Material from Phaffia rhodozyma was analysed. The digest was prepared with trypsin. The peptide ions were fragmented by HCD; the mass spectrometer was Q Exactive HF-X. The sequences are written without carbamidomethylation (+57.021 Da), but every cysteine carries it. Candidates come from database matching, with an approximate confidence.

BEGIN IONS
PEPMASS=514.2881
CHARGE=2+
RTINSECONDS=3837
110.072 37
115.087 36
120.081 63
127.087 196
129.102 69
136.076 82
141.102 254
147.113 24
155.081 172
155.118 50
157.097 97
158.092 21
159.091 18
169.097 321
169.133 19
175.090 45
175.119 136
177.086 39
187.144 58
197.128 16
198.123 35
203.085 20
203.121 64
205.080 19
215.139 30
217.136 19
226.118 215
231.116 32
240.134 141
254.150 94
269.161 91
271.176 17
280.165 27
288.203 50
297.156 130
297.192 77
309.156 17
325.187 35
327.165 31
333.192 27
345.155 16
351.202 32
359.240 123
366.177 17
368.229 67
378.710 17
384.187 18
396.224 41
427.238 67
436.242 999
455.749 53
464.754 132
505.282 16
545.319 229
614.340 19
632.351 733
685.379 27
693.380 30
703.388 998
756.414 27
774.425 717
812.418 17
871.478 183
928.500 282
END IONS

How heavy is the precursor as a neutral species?
Subtract 1.00728 from the m/z and multiply the result by 2: 1026.562 Da.

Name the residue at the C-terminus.
Arginine, written R.

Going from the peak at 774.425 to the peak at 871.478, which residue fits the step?
The separation is 97.053, consistent with proline (P) at residue mass 97.053.

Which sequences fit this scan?
1. VGPAASWALR	99%

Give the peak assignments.
127.087 int GP-CO
129.102 a2
141.102 int PA-CO
155.081 int GP
157.097 b2
158.092 y1-NH3
159.091 imm(W)
169.097 int PA
175.119 y1
226.118 int GPA
240.134 int PAA
254.150 b3
271.176 y2-NH3
288.203 y2
297.156 int GPAA
297.192 a4
325.187 b4
327.165 int PAAS
345.155 int ASW
359.240 y3
368.229 a5
378.710 y7-H2O(2+)
396.224 b5
427.238 y8-H2O(2+)
436.242 y8(2+)
455.749 y9-H2O(2+)
464.754 y9(2+)
505.282 precursor-H2O(2+)
545.319 y4
614.340 y5-H2O
632.351 y5
685.379 y6-H2O
703.388 y6
756.414 y7-H2O
774.425 y7
871.478 y8
928.500 y9

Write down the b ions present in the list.
b2, b3, b4 and b5.

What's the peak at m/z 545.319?
m/z 545.319 represents y4, namely the last 4 residues (WALR), charge 1+.